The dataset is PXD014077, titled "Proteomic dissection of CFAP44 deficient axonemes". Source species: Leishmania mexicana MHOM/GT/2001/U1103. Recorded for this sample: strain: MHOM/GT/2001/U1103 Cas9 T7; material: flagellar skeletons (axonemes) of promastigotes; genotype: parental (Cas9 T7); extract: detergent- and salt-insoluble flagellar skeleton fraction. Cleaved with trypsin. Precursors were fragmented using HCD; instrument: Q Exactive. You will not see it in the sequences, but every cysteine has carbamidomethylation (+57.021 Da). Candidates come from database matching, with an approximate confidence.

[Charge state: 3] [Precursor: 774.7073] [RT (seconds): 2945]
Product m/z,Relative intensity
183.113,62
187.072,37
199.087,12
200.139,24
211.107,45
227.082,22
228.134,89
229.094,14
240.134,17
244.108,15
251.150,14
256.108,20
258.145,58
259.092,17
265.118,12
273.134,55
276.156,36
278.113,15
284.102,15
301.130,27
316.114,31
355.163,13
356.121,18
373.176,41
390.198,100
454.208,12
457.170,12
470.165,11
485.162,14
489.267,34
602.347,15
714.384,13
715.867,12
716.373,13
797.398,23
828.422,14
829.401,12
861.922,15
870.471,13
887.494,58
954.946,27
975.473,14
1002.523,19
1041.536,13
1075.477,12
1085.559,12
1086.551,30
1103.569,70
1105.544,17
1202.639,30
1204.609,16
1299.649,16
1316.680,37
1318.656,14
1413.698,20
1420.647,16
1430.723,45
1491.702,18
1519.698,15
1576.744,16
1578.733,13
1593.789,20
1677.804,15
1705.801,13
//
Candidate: INWGEEYNNVTDRELVNEK [0.99]
PTMs: none; Molecular formula: C100H152N28O36; Calculated monoisotopic mass: 2321.0924 Da; Explained intensity: 69%; Protein match: Uncharacterized protein (LMXM_08_1100, E9AMI0); Position in protein: 173-191; Taxon: Leishmania mexicana; Observed mass: 2321.100 Da; Residues the ladder does not order: I1-N2, G4-E5, R13-E14, E18-K19
Assigned peaks:
int GE	187.07
a2	200.14
b2-NH3	211.11
b2	228.13
int NN	229.09
int WG	244.11
y2-H2O	258.15
int EE	259.09
int NW-CO	273.13
y2	276.16
int YN	278.11
int NW	301.13
int GEE	316.11
y3	390.20
b4-NH3	454.21
y4	489.27
y5	602.35
y12++	715.87
y12++ iso1	716.37
y13++	797.40
y14++	861.92
y7-NH3	870.47
y7	887.49
y16++	954.95
y8	1002.52
y9-H2O	1085.56
y9-NH3	1086.55
y9	1103.57
y10	1202.64
y11-NH3	1299.65
y11	1316.68
y12-NH3	1413.70
y12	1430.72
y13	1593.79
y14-NH3	1705.80